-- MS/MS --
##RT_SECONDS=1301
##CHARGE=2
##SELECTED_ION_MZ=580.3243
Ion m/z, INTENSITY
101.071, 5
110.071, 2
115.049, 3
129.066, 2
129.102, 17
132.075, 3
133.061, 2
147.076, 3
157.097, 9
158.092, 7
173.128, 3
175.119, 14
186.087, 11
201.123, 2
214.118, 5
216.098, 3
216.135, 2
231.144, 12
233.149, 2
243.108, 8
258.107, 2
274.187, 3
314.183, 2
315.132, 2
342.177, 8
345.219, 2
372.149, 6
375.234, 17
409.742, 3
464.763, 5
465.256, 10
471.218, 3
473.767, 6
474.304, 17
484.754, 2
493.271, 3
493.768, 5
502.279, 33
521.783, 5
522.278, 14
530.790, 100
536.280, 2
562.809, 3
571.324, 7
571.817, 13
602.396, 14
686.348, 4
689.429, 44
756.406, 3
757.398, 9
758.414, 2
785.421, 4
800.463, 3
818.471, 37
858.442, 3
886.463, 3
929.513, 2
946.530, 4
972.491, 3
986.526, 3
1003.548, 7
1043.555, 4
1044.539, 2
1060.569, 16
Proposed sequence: VGGQESKVTVR (99%)
Mods: none
Elemental formula: C48H86N16O17
Monoisotopic mass: 1158.6357 Da
Error: -1.4 ppm
Intensity explained: 90%
Bond coverage: 10 of 10
Neutral mass: 1158.634 Da
Residues whose order the peaks leave open: none
Peak annotations: 530.79 = y(10)++, 689.43 = y(6), 818.47 = y(7), 502.28 = y(9)++, 375.23 = y(3), 129.10 = a(2), 474.30 = y(4), 1060.57 = y(10), 522.28 = y(10)-NH3++, 602.40 = y(5), 175.12 = y(1), 571.82 = p-NH3++, 186.09 = internal GQ, 465.26 = y(8)-NH3++, 157.10 = b(2), 243.11 = internal GGQ, 342.18 = b(4), 1003.55 = y(9), 158.09 = y(1)-NH3, 571.32 = p-H2O++, 473.77 = y(8)++, 372.15 = internal GGQE, 214.12 = b(3), 493.77 = y(9)-NH3++, 521.78 = y(10)-H2O++, 101.07 = immonium Q, 464.76 = y(8)-H2O++, 1043.56 = y(10)-NH3, 785.42 = b(8), 946.53 = y(8), 686.35 = b(7), 409.74 = y(7)++, 886.46 = b(9), 800.46 = y(7)-H2O, 115.05 = internal GG, 173.13 = internal VT-CO, 986.53 = y(9)-NH3, 274.19 = y(2), 471.22 = b(5), 493.27 = b(10)++, 258.11 = internal QE, 314.18 = a(4), 929.51 = y(8)-NH3, 315.13 = internal GQE, 216.14 = internal SK, 345.22 = y(6)++, 484.75 = b(10)-NH3++, 201.12 = internal VT

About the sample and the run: Sample origin: Homo sapiens. Digestion was done with trypsin. These are HCD spectra.